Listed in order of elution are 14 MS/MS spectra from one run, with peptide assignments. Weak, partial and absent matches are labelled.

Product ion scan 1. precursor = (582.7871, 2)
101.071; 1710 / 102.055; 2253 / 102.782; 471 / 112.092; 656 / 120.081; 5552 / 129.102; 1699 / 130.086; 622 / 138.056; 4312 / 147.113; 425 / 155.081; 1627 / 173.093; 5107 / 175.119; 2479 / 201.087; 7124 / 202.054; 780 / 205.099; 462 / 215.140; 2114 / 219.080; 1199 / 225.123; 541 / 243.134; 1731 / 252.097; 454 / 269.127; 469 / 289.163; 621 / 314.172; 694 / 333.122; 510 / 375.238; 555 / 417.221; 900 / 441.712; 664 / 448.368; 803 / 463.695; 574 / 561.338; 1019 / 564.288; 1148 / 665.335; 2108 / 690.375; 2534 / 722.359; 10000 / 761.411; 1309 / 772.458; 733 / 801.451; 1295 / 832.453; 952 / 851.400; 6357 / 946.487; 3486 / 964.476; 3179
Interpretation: AELEGTFQGGR
How sure: near certain, 99%
Marked peaks:
* 722.359 = y(7)
* 201.087 = b(2)
* 851.400 = y(8)
* 120.081 = imm(F)
* 173.093 = a(2)
* 175.119 = y(1)
* 102.055 = imm(E)
* 215.140 = int EL-CO
* 665.335 = y(6)
* 243.134 = int EL
* 101.071 = imm(Q)
* 564.288 = y(5)
* 417.221 = y(4)
* 314.172 = b(3)
* 289.163 = y(3)
* 225.123 = int EL-H2O

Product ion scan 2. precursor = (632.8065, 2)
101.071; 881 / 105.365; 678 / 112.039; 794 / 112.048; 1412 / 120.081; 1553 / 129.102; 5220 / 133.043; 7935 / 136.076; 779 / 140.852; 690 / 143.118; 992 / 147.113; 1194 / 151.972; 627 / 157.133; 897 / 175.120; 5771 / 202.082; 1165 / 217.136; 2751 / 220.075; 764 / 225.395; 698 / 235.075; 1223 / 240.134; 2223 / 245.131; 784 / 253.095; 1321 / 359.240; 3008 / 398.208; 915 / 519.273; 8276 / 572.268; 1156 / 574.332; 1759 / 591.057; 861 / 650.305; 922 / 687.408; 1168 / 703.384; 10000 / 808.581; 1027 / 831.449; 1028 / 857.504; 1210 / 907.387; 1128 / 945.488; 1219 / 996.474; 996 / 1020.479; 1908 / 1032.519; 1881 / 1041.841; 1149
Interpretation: MIIEQSDC(cam)IR
How sure: very likely, 90%
Marked peaks:
* 133.043 = imm(C(cam))
* 175.120 = y(1)
* 217.136 = a(2)
* 1020.479 = y(8)
* 907.387 = y(7)
* 650.305 = y(5)
* 101.071 = imm(Q)
* 245.131 = b(2)

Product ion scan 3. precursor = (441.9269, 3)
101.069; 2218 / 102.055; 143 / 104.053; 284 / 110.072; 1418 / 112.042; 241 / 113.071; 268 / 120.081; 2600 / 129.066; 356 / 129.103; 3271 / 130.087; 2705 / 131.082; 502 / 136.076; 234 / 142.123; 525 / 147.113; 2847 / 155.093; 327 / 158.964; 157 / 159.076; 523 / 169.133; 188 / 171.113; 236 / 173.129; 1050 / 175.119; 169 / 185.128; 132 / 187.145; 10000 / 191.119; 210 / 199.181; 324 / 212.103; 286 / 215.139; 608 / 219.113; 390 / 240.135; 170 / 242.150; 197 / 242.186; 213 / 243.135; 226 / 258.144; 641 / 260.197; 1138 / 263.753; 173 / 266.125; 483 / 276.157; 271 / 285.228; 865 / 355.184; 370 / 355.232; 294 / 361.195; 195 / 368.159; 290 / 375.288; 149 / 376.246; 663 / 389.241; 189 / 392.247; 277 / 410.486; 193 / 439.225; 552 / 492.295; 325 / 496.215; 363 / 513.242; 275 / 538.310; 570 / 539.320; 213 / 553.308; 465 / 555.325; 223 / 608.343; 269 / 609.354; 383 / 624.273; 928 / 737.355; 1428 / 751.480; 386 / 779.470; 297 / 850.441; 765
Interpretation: TLGATEHQLILK
How sure: very likely, 90%
Marked peaks:
* 187.145 = y(3)²⁺
* 129.103 = y(1)-H2O
* 147.113 = y(1)
* 130.087 = y(1)-NH3
* 110.072 = imm(H)
* 260.197 = y(2)
* 376.246 = y(6)²⁺
* 215.139 = b(2)
* 266.125 = int HQ
* 751.480 = y(6)
* 496.215 = int TEHQ
* 129.066 = int GA
* 492.295 = int HQLI
* 355.232 = int QLI
* 368.159 = int TEH
* 171.113 = int LG
* 555.325 = y(10)²⁺
* 242.186 = y(2)-H2O
* 242.150 = int QL
* 102.055 = imm(E)

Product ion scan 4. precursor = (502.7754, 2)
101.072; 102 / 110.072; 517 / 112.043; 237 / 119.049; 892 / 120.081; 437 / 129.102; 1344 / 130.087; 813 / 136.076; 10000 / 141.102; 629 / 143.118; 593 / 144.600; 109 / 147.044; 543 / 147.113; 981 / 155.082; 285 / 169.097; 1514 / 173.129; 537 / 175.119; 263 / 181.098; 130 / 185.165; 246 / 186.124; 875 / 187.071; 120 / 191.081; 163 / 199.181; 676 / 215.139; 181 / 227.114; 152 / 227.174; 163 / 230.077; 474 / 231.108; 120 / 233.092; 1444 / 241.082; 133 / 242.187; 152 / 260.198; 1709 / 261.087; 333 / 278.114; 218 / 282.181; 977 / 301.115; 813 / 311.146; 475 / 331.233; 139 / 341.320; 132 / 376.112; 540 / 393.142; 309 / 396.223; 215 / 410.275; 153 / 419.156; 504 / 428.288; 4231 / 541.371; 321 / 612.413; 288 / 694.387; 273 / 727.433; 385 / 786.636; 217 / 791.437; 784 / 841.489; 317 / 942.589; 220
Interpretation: YNDALPALK
How sure: near certain, 99%
Marked peaks:
* 136.076 = imm(Y)
* 428.288 = y(4)
* 260.198 = y(2)
* 169.097 = int PA
* 129.102 = y(1)-H2O
* 147.113 = y(1)
* 282.181 = int ALP
* 130.087 = y(1)-NH3
* 301.115 = int NDA
* 141.102 = int PA-CO
* 376.112 = b(3)-NH3
* 230.077 = int ND
* 727.433 = y(7)
* 261.087 = b(2)-NH3
* 541.371 = y(5)
* 841.489 = y(8)
* 393.142 = b(3)
* 612.413 = y(6)
* 278.114 = b(2)
* 410.275 = y(4)-H2O
* 242.187 = y(2)-H2O
* 331.233 = y(3)
* 187.071 = int DA

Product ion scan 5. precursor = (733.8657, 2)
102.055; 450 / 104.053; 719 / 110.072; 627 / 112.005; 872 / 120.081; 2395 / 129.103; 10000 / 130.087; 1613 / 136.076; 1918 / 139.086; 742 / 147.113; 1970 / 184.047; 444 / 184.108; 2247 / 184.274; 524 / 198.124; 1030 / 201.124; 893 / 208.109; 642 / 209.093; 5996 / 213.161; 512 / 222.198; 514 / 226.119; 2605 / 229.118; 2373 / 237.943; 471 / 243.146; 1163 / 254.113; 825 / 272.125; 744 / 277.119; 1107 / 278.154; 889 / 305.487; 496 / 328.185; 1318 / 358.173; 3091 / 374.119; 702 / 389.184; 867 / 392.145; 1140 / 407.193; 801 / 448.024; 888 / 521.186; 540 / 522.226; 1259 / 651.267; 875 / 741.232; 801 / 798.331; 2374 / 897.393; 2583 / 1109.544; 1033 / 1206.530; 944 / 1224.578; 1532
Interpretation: NKDLVVFEDEMK
How sure: near certain, 99%
Marked peaks:
* 129.103 = y(1)-H2O
* 358.173 = b(3)
* 226.119 = b(2)-NH3
* 897.393 = y(7)
* 120.081 = imm(F)
* 798.331 = y(6)
* 147.113 = y(1)
* 130.087 = y(1)-NH3
* 1224.578 = y(10)
* 328.185 = int DLV
* 522.226 = y(4)
* 243.146 = b(2)
* 392.145 = int FED
* 1109.544 = y(9)
* 278.154 = y(2)
* 651.267 = y(5)
* 389.184 = y(3)-H2O
* 407.193 = y(3)
* 104.053 = imm(M)
* 374.119 = int EDE
* 521.186 = int FEDE
* 102.055 = imm(E)

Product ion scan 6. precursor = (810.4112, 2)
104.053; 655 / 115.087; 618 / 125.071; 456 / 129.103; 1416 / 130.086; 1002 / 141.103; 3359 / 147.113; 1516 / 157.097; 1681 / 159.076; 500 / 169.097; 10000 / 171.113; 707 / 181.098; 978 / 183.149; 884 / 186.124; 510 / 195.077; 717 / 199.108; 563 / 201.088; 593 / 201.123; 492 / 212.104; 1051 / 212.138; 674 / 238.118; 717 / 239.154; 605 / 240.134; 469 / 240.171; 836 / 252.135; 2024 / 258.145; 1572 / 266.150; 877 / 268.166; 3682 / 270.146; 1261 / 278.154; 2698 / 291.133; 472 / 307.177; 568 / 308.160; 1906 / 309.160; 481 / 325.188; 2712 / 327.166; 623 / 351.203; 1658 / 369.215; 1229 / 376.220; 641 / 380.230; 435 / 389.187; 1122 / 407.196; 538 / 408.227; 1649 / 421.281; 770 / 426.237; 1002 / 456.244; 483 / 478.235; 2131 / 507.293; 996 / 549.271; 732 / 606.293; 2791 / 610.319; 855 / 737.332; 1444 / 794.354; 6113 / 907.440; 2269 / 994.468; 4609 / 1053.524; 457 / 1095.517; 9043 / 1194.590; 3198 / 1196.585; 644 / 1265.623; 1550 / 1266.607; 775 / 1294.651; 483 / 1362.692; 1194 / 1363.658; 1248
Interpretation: VGTPAVTSLGMGAAEMK
How sure: near certain, 99%
Marked peaks:
* 169.097 = int PA
* 1095.517 = y(11)
* 794.354 = y(8)
* 994.468 = y(10)
* 268.166 = int PAV
* 141.103 = int PA-CO
* 1194.590 = y(12)
* 606.293 = y(6)
* 278.154 = y(2)
* 907.440 = y(9)
* 478.235 = y(4)
* 252.135 = int TPA-H2O
* 157.097 = b(2)
* 408.227 = b(5)-H2O
* 258.145 = b(3)
* 1265.623 = y(13)
* 147.113 = y(1)
* 737.332 = y(7)
* 129.103 = a(2)
* 270.146 = int TPA
* 369.215 = int TPAV
* 389.187 = y(3)-H2O
* 130.086 = y(1)-NH3
* 426.237 = b(5)
* 507.293 = b(6)-H2O
* 181.098 = int TP-H2O
* 549.271 = y(5)
* 171.113 = int AV
* 104.053 = imm(M)
* 327.166 = int GTPA
* 201.088 = int AE
* 199.108 = int TP
* 407.196 = y(3)
* 159.076 = int GT
* 201.123 = int VT
* 456.244 = int PAVTS
* 240.134 = b(3)-H2O

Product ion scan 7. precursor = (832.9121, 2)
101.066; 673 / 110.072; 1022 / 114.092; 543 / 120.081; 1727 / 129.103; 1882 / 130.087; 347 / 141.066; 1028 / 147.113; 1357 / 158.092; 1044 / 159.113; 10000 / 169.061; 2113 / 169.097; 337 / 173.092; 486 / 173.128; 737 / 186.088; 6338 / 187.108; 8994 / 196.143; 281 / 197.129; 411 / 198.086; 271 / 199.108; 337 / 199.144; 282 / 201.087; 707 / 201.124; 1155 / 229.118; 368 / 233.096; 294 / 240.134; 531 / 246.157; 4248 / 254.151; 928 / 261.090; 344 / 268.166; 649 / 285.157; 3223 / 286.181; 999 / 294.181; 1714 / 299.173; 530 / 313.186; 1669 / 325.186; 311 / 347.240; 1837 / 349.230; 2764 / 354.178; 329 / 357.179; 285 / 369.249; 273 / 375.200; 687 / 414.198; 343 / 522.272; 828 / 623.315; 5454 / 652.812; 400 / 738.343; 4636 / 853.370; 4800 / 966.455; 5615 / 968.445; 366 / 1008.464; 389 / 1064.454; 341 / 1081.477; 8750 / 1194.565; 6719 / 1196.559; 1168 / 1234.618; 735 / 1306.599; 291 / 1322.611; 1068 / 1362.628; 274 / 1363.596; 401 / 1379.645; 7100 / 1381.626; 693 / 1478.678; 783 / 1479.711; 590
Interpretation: SVVGQLDLDDTFEAR
How sure: near certain, 99%
Marked peaks:
* 159.113 = a(2)
* 187.108 = b(2)
* 1081.477 = y(9)
* 1379.645 = y(12)
* 1194.565 = y(10)
* 186.088 = int GQ
* 966.455 = y(8)
* 623.315 = y(5)
* 853.370 = y(7)
* 738.343 = y(6)
* 246.157 = y(2)
* 285.157 = int VGQ
* 120.081 = imm(F)
* 201.124 = int LD-CO
* 158.092 = y(1)-NH3
* 522.272 = y(4)
* 201.087 = int EA
* 375.200 = y(3)
* 268.166 = b(3)-H2O
* 299.173 = int GQL
* 173.092 = int EA-CO
* 652.812 = y(11)-H2O²⁺
* 229.118 = int LD
* 414.198 = int GQLD
* 1064.454 = y(9)-NH3
* 169.097 = b(2)-H2O
* 325.186 = b(4)-H2O
* 357.179 = int QLD
* 199.144 = int VV
* 1362.628 = y(12)-NH3

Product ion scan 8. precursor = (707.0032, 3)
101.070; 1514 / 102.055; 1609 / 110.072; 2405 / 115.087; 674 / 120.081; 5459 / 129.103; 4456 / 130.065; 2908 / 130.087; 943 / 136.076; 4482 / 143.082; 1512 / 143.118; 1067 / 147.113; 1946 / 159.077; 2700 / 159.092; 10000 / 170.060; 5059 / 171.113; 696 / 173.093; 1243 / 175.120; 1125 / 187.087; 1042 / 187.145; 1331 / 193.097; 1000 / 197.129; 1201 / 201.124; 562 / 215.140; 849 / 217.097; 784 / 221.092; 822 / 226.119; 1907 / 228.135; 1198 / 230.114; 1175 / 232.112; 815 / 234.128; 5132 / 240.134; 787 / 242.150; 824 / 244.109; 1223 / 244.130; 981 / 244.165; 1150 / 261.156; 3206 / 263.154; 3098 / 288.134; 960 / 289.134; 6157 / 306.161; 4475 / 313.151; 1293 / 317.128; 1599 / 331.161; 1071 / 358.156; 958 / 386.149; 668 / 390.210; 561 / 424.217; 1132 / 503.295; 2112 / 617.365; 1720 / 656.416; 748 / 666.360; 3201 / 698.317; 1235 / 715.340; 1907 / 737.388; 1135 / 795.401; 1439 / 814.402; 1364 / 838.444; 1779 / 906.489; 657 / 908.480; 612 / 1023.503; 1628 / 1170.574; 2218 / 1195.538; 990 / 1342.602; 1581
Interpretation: WFSAATLFDEHVQYYNK
How sure: very likely, 90%
Marked peaks:
* 159.092 = imm(W)
* 120.081 = imm(F)
* 136.076 = imm(Y)
* 306.161 = a(2)
* 129.103 = y(1)-H2O
* 261.156 = y(2)
* 110.072 = imm(H)
* 147.113 = y(1)
* 715.340 = y(5)
* 102.055 = imm(E)
* 1342.602 = y(10)
* 101.070 = imm(Q)
* 814.402 = y(6)
* 698.317 = y(5)-NH3
* 230.114 = int SAA
* 424.217 = y(3)
* 331.161 = int SAAT
* 1195.538 = y(9)
* 244.130 = y(2)-NH3
* 130.087 = y(1)-NH3

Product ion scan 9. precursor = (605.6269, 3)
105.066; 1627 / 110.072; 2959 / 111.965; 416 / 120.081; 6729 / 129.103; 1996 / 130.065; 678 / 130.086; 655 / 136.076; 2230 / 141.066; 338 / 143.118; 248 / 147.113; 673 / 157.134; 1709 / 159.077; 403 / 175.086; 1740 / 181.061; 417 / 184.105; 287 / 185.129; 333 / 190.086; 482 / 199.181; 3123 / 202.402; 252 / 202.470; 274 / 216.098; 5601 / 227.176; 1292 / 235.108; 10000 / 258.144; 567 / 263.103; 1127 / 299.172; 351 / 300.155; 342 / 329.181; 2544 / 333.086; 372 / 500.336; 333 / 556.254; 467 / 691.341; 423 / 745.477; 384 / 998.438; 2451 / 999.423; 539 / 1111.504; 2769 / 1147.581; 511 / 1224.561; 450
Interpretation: DFSQLILGC(cam)DFDKEK
How sure: very likely, 90%
Marked peaks:
* 235.108 = a(2)
* 120.081 = imm(F)
* 216.098 = int SQ
* 199.181 = int LI-CO
* 1111.504 = y(9)
* 329.181 = int SQL
* 998.438 = y(8)
* 129.103 = y(1)-H2O
* 227.176 = int LI
* 263.103 = b(2)
* 147.113 = y(1)
* 130.086 = y(1)-NH3
* 258.144 = y(2)-H2O
* 556.254 = y(9)²⁺
* 333.086 = int GC(cam)D

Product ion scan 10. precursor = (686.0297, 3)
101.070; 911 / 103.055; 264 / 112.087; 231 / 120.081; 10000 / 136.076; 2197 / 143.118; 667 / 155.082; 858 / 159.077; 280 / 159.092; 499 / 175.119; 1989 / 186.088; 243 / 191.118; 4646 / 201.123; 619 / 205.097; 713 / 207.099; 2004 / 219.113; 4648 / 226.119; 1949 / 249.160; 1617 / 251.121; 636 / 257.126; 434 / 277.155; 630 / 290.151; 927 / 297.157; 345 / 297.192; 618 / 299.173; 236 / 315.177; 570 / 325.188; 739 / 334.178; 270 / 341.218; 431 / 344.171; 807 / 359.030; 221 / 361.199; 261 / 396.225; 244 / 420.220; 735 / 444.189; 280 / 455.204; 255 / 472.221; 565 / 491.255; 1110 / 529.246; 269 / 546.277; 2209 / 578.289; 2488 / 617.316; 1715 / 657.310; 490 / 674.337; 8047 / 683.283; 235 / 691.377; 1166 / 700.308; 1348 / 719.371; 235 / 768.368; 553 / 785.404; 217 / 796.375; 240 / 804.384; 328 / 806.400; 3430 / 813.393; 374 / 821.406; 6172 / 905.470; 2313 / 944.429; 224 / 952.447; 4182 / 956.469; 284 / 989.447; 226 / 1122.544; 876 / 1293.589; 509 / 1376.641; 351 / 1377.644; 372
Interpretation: YIGVLATGYNVVDISAASSR
How sure: very likely, 90%
Marked peaks:
* 806.400 = y(8)
* 578.289 = y(6)
* 905.470 = y(9)
* 136.076 = imm(Y)
* 175.119 = y(1)
* 249.160 = a(2)
* 691.377 = y(7)
* 491.255 = y(5)
* 420.220 = y(4)
* 277.155 = b(2)
* 341.218 = int GVLA
* 334.178 = b(3)
* 112.087 = imm(R-NH3)

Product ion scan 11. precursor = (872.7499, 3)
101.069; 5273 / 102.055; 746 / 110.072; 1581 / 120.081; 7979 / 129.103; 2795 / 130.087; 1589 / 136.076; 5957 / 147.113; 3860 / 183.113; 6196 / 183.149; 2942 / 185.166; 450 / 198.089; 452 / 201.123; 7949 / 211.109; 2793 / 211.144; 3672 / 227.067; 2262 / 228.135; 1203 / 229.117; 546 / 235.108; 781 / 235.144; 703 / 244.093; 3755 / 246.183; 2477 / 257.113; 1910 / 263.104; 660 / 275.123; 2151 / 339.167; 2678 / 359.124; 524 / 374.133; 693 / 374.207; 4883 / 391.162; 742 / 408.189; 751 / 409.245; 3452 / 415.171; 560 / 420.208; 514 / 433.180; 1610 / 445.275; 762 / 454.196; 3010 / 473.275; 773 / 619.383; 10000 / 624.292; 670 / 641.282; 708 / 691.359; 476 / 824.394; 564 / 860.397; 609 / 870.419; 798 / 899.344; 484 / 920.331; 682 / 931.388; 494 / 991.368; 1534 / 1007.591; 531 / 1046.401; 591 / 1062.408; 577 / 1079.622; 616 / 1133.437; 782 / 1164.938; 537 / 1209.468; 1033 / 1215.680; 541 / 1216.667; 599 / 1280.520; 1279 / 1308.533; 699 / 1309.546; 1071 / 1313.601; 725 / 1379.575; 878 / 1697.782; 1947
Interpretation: EVQDFAYDC(cam)C(cam)LHAAAFVPLYVK
How sure: very likely, 90%
Marked peaks:
* 619.383 = y(5)
* 120.081 = imm(F)
* 201.123 = a(2)
* 136.076 = imm(Y)
* 101.069 = imm(Q)
* 374.207 = int PLY
* 147.113 = y(1)
* 244.093 = int QD
* 211.144 = int PL
* 409.245 = y(3)
* 454.196 = b(4)-H2O
* 183.149 = int PL-CO
* 129.103 = y(1)-H2O
* 211.109 = b(2)-H2O
* 339.167 = b(3)-H2O
* 246.183 = y(2)
* 130.087 = y(1)-NH3
* 110.072 = imm(H)
* 228.135 = int VQ
* 235.108 = int AY
* 473.275 = int VPLY
* 102.055 = a(1)
* 391.162 = int QDF
* 263.104 = int DF
* 229.117 = b(2)
* 1215.680 = y(11)
* 1007.591 = y(9)

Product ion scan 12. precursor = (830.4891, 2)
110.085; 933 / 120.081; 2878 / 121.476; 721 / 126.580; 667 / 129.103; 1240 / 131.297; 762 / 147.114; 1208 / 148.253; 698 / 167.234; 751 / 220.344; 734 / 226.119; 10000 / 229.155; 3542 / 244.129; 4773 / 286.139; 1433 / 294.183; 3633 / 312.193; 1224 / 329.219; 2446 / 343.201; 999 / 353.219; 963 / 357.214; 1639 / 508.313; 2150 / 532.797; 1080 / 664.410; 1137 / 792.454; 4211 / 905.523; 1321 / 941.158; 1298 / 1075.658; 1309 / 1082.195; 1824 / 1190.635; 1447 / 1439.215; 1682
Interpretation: GSVIIDGLLGAGVTLFK
How sure: near certain, 99%
Marked peaks:
* 226.119 = b(3)-H2O
* 244.129 = b(3)
* 792.454 = y(8)
* 294.183 = y(2)
* 120.081 = imm(F)
* 329.219 = a(4)
* 508.313 = y(4)
* 357.214 = b(4)
* 286.139 = int IDG
* 1075.658 = y(11)
* 129.103 = y(1)-H2O
* 147.114 = y(1)
* 664.410 = y(6)

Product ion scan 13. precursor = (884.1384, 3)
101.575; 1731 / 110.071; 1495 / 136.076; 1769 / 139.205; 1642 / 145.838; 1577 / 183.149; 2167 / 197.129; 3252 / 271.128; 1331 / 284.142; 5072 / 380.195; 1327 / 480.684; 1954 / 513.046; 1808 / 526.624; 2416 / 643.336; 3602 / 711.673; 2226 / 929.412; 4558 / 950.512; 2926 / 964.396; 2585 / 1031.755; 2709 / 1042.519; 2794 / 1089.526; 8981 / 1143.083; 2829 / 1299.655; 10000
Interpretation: ELHSVFTDIPVIPIPWYPEEIR
How sure: toss-up, 60%
Marked peaks:
* 1299.655 = y(10)
* 1089.526 = y(8)
* 929.412 = b(8)
* 643.336 = y(5)
* 1042.519 = b(9)
* 136.076 = imm(Y)
* 110.071 = imm(H)
* 380.195 = b(3)

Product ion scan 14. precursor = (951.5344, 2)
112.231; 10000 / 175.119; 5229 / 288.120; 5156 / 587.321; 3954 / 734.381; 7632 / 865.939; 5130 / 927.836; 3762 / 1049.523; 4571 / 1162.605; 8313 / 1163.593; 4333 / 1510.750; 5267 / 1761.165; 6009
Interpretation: LLTDALILLSDFPSLDR
How sure: very likely, 90%
Marked peaks:
* 1162.605 = y(10)
* 734.381 = y(6)
* 175.119 = y(1)
* 288.120 = int TDA
* 1049.523 = y(9)

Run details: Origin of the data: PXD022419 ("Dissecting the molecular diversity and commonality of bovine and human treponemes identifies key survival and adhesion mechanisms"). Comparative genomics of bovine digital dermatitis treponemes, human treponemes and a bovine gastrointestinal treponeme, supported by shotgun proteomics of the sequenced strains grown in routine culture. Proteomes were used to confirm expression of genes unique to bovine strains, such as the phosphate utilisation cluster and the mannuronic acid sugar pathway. Experimental condition: organism: Treponema pedis; material: cell pellet. Protease for the digest: trypsin. Source instrument: Q Exactive.